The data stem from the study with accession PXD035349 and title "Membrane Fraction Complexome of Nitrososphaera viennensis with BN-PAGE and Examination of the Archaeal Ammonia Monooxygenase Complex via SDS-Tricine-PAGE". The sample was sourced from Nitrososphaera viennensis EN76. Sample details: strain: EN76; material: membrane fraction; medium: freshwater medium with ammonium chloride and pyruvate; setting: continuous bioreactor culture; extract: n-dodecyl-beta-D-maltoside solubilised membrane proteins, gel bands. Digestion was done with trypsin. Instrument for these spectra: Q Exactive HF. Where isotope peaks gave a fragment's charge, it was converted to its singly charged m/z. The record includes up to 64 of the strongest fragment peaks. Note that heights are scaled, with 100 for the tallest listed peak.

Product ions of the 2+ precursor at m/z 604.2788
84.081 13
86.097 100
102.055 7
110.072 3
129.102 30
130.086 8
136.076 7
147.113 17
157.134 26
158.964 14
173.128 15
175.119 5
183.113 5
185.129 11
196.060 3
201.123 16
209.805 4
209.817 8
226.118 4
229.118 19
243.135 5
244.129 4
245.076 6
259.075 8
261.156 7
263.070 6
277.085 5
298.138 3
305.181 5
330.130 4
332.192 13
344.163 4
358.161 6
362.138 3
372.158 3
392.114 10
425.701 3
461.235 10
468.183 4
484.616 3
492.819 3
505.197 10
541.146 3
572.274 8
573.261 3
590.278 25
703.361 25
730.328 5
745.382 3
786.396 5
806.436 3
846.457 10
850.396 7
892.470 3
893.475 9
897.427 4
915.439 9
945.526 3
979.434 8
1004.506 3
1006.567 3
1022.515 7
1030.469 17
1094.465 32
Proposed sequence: IDEM(ox)IEEANK
Certainty: confident, 99%
Close rivals: none found
PTMs: oxidation on M4 | Calculated mass: 1206.5438 Da | Precursor error: -0.6 ppm | Backbone bonds with an ion: 9 of 9 | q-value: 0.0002 | Protein: A-type ATP synthase subunit D (atpD, A0A060HTX6) | Protein positions: 41-50 | Observed mass: 1206.543 Da | Order taken from the database: none
Peaks accounted for: 147.113: y1; 261.156: y2; 332.192: y3; 461.235: y4; 590.278: y5; 703.361: y6; 850.396: y7; 425.701: y7^2; 979.434: y8; 1094.465: y9; 229.118: b2; 358.161: b3; 505.197: b4; 129.102: y1-18; 130.086: y1-17; 244.129: y2-17; 786.396: y7-64; 915.439: y8-64; 1030.469: y9-64; 201.123: a2; 243.135: int(IE); 245.076: int(DE); 259.075: int(EM(ox)-18); 277.085: int(EM(ox)); 330.130: int(EEA); 392.114: int(DEM(ox)); 84.081: immonium K-17; 86.097: immonium L/I; 102.055: immonium E